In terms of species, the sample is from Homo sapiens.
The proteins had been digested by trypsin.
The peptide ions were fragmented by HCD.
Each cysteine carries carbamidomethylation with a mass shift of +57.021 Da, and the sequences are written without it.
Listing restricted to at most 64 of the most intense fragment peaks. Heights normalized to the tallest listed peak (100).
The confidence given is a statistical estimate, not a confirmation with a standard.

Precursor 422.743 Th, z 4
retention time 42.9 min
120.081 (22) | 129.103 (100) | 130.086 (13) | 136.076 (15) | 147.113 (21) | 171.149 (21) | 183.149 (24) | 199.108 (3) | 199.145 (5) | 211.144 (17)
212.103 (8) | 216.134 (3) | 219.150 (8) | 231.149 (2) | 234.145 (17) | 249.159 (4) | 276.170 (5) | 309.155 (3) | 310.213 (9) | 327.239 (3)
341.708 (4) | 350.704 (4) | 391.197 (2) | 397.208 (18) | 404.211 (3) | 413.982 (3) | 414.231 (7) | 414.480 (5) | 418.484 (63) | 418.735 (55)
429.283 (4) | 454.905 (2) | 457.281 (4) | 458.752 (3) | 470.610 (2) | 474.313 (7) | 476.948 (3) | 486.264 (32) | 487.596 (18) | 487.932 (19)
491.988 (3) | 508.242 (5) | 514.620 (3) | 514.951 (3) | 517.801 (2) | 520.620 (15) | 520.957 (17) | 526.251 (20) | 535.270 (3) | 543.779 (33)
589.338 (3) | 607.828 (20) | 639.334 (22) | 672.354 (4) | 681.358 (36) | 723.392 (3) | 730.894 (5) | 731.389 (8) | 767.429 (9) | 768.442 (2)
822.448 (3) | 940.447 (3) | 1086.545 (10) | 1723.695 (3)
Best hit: KVVFKDGFKLEYSK
Certainty: 99%
Modifications: none; Chemical formula: C81H126N18O21; Calculated mass: 1686.9345 Da; Share of listed intensity explained: 86%; Bond coverage: 12 of 13; Neutral mass: 1686.943 Da; Order not fixed by the main ion series: G7-F8
Labelled peaks: imm. F 120.081, y1-H2O 129.103, y1-NH3 130.086, imm. Y 136.076, y1 147.113, VV-CO internal 171.149, y3²⁺ 199.108, VV internal 199.145, b2-NH3 211.144, y2-H2O 216.134, y2 234.145, FK internal 276.170, b3-NH3 310.213, b3 327.239, b6-NH3²⁺ 350.704, FKD internal 391.197, y3 397.208, precursor-NH3⁴⁺ 418.484, precursor-NH3⁴⁺+i 418.735, b4-NH3 457.281, b4 474.313, y8²⁺ 486.264, y12³⁺ 487.596, y12³⁺+i 487.932, y4-H2O 508.242, b13³⁺ 514.620, b13³⁺+i 514.951, y13³⁺ 520.620, y13³⁺+i 520.957, y4 526.251, y9-NH3²⁺ 535.270, y9²⁺ 543.779, y10²⁺ 607.828, y5 639.334, y11-H2O²⁺ 672.354, y11²⁺ 681.358, y12²⁺ 730.894, y12²⁺+i 731.389, y6 767.429, y9 1086.545